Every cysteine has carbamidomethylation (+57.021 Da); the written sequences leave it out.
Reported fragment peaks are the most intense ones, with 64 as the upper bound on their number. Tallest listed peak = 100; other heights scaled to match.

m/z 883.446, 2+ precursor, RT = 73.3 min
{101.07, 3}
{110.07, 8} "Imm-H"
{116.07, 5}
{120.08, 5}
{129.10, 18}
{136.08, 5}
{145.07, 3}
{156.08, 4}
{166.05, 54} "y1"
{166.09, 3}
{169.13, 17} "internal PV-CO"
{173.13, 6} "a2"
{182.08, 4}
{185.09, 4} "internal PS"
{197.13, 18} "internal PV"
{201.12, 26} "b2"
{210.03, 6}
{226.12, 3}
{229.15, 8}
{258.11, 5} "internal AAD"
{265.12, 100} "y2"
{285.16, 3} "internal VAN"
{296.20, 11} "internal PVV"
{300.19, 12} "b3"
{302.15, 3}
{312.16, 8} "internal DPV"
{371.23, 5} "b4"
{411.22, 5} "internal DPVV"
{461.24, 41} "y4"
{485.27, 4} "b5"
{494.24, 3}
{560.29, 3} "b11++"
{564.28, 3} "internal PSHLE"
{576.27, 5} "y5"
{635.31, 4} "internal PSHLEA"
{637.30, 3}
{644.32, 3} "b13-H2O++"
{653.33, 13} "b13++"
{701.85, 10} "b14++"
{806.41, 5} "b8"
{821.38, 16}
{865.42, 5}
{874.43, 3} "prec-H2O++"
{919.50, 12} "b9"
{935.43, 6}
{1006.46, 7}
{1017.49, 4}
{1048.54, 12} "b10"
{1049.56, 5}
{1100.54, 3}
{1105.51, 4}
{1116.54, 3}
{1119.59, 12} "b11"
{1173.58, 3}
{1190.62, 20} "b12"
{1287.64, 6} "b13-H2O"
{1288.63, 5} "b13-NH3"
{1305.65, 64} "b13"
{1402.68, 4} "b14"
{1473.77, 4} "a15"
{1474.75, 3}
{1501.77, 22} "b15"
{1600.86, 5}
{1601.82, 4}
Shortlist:
  SLVANPSHLEAADPVVM[Oxidation] 99%
PTMs: oxidation on M17
Bonds covered: 13 of 16
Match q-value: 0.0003
Protein: 2-oxoglutarate dehydrogenase complex component E1 (OGDH, Q02218)
Location: 369-385
Species: Homo sapiens
Order not shown by the fragments: S1-L2, P6-H8

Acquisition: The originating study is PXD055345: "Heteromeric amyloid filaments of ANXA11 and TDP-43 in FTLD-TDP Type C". The sample originates from Homo sapiens. Sample conditions: material: prefrontal cortex, sarkosyl-insoluble filament extract; clinical group: FTLD-TDP type C; extract: sarkosyl-insoluble, chymotrypsin digest; fraction: 3. Proteins were cut into peptides with chymotrypsin. The instrument in this experiment was Q Exactive Plus; ions were fragmented by HCD.